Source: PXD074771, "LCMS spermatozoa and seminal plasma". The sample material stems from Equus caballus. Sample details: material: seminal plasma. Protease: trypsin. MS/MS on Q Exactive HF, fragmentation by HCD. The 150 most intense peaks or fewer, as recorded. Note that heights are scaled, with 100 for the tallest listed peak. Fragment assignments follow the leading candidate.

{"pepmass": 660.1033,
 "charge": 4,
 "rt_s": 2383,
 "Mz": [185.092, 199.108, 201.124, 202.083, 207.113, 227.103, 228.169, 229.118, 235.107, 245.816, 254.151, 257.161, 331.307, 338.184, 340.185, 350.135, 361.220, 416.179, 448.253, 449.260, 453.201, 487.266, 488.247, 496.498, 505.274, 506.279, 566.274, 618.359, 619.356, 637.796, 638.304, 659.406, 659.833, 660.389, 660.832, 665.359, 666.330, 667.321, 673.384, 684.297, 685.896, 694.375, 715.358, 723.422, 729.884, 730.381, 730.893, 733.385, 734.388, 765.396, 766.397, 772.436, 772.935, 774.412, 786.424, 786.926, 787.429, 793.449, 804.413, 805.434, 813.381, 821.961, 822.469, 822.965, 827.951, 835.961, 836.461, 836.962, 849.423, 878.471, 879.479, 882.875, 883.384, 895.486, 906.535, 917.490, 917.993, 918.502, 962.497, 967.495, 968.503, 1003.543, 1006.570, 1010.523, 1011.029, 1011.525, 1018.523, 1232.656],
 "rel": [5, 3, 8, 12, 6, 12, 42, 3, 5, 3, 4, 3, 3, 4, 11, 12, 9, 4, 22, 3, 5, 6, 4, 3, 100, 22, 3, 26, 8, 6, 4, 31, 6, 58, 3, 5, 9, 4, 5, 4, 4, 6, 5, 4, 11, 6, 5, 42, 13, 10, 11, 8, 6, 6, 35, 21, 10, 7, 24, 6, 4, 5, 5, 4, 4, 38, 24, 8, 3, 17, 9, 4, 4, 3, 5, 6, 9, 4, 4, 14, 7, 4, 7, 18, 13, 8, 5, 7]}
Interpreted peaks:
y3 361.220
y4 448.253
y5 505.274
y6 618.359
y7 733.385
y8 804.413
y9 967.495
b2 202.083
b4 416.179
b6 666.330
b7 765.396
b8 878.471
b9 1006.570
b11 1232.656
b12^2 665.359
b13^2 729.884
b14^2 786.424
b15^2 835.961
b16^2 917.490
b18^2 1010.523
y2-17 257.161
y5-18 487.266
y5-17 488.247
y13-18^2 694.375
internal-PE-28 199.108
internal-DL-28 201.124
internal-YA-28 207.113
internal-PE 227.103
internal-DL 229.118
internal-YA 235.107
internal-PEL 340.185
internal-YAD 350.135
internal-PEPE 453.201
y4+i 449.260
y5+i 506.279
b13^2+i 730.381
y7+i 734.388
b14^2+i 786.926
b14^2+2i 787.429
b15^2+i 836.461
b15^2+2i 836.962
b8+i 879.479
b16^2+i 917.993
b16^2+2i 918.502
y9+i 968.503
b18^2+i 1011.029
b18^2+2i 1011.525
Leading candidate: SNVDLHVLKPEPELVYADLGSSVR [very high, 99%]
Mods: none
Calculated mass: 2636.3810 Da
Bonds covered: 17 of 23
Protein: Polymeric immunoglobulin receptor (PIGR, A0A9L0T780)
Protein positions: 332-355
Observed mass: 2636.384 Da